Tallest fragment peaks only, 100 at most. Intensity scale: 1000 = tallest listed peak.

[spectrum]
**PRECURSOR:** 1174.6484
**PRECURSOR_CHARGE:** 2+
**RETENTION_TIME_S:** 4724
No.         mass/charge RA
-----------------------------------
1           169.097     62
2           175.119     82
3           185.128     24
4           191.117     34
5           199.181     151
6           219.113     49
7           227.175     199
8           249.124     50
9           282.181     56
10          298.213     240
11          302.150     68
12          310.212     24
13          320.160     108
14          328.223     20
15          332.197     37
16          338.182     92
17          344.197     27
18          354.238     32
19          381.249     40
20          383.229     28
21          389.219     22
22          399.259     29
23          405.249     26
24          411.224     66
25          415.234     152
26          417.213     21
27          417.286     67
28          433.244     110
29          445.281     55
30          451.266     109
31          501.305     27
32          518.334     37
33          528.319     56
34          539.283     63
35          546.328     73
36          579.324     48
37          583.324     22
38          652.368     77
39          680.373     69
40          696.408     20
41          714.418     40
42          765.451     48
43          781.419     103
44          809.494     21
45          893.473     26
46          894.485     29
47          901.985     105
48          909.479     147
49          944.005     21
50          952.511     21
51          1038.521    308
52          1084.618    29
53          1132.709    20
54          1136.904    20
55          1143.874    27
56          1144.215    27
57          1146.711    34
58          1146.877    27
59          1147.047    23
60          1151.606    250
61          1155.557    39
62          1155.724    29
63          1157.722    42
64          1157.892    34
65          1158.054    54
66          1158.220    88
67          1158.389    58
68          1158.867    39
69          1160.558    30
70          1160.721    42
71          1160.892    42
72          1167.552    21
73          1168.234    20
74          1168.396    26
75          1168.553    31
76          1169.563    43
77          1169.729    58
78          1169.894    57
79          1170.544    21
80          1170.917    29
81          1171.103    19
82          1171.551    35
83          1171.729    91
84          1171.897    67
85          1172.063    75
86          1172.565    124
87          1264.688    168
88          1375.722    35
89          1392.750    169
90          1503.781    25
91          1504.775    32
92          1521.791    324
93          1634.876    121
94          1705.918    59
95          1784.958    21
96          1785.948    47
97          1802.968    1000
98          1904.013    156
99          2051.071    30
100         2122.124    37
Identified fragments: internal PA at 169.097; y(1) at 175.119; internal IA at 185.128; internal AF-CO at 191.117; a(2) at 199.181; internal AF at 219.113; b(2) at 227.175; internal FT at 249.124; internal PAI at 282.181; b(3) at 298.213; internal AFT-H2O at 302.150; internal AFT at 320.160; internal IAF at 332.197; y(2) at 338.182; internal TPAI at 383.229; internal PAIE at 411.224; internal AFTP at 417.213; a(4) at 417.286; internal IAFT at 433.244; b(4) at 445.281; y(3) at 451.266; a(5) at 518.334; b(5)-H2O at 528.319; internal PAIEQ at 539.283; b(5) at 546.328; y(4) at 579.324; internal PAIEQL at 652.368; y(5) at 680.373; b(7)-H2O at 696.408; b(7) at 714.418; y(6) at 781.419; b(8)-H2O at 809.494; y(15)-NH3++ at 893.473; y(15)++ at 901.985; y(7) at 909.479; y(16)-NH3++ at 944.005; y(16)++ at 952.511; y(8) at 1038.521; y(9) at 1151.606; y(10) at 1264.688; y(11)-NH3 at 1375.722; y(11) at 1392.750; y(12)-H2O at 1503.781; y(12)-NH3 at 1504.775; y(12) at 1521.791; y(13) at 1634.876; y(14) at 1705.918; y(15)-H2O at 1784.958; y(15)-NH3 at 1785.948; y(15) at 1802.968; y(16) at 1904.013; y(17) at 2051.071; y(18) at 2122.124
Sequence: IIAFTPAIEQLIEQTTQLYR (0.99)
Modifications: none
Formula: C108H174N26O32
Precursor mass error: +1.5 ppm
Neutral mass: 2347.282 Da
Residues whose order the peaks leave open: none

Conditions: The origin of the sample is Synechocystis sp. PCC 6803 substr. GT-I. Experimental condition: strain: PCC 6803 substrain GT-I; material: cells; medium: BG-11; setting: turbidostat photobioreactor, artificial day-night light regime, 7% CO2. Digestion: trypsin. MS/MS on Q Exactive HF, fragmentation by HCD.